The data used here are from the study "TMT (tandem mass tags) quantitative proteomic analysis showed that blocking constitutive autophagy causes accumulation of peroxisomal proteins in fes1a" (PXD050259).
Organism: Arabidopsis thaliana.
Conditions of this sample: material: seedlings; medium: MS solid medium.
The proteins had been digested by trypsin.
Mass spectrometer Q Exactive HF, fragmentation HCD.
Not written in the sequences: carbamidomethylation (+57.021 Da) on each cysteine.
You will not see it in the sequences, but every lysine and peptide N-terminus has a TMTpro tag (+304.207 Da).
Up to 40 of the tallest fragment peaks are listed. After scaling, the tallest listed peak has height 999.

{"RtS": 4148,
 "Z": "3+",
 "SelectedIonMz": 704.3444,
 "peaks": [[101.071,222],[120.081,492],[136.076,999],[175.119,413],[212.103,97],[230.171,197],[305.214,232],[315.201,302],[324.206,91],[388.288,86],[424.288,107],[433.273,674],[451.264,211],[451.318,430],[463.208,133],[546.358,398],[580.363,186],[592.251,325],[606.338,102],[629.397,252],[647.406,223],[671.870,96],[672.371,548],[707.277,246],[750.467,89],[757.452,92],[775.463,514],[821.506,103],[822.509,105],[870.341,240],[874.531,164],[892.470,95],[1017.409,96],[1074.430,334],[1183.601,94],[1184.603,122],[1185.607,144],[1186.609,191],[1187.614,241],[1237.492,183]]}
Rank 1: QLTQVYGFYDECQR
Match probability: 99%
Elemental formula: C87[13C]7H140N22[15N]2O29S
Calculated mass: 2110.0114 Da
Backbone bonds with an ion: 12 of 13
Measured neutral mass: 2110.011 Da
Labelled peaks:
101.071 imm. Q
120.081 imm. F
136.076 imm. Y
175.119 y1
305.214 whole tag
433.273 b1
463.208 y3
546.358 b2
592.251 y4
629.397 b3-H2O
647.406 b3
707.277 y5
757.452 b4-H2O
775.463 b4
870.341 y6
874.531 b5
1017.409 y7
1074.430 y8
1237.492 y9